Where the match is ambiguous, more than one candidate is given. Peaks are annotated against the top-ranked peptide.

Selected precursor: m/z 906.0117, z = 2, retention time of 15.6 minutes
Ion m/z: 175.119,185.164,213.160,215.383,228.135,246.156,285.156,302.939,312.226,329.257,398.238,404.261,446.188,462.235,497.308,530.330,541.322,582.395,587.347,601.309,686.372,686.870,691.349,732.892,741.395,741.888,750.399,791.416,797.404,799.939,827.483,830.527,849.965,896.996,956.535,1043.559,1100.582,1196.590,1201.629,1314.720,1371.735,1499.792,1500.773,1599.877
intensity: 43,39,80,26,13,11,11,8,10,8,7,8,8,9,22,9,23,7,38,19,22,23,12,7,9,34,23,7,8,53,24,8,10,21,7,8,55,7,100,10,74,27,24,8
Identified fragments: 175.119 is y1 | 404.261 is y3 | 541.322 is y4 | 827.483 is y7 | 956.535 is y8 | 1043.559 is y9 | 1100.582 is y10 | 1201.629 is y11 | 601.309 is y11++ | 1314.720 is y12 | 1371.735 is y13 | 686.372 is y13++ | 1499.792 is y14 | 750.399 is y14++ | 799.939 is y15++ | 213.160 is b2 | 312.226 is b3 | 497.308 is b5 | 741.395 is y14-H2O++ | 741.888 is y14-NH3++ | 791.416 is y15-NH3++ | 185.164 is a2 | 896.996 is precursor-H2O++ | 228.135 is internal VQ | 285.156 is internal VQG | 398.238 is internal VQGI | 686.870 is y13++ isotope
Potential peptides:
* IVVQGITGSEGTKHTKR: very high
Mods: none; Calculated mass: 1810.0061 Da; Error: +1.5 ppm; Share of listed intensity explained: 79%; Backbone bonds with an ion: 12 of 16; Observed mass: 1810.009 Da; Order taken from the database: I1-V2, G11-K13, T15-K16

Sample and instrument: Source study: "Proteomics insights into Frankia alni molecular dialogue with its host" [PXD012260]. The sample comes from Frankia alni ACN14a. The sample: strain: ACN14a. Digested with trypsin. Run on Q Exactive.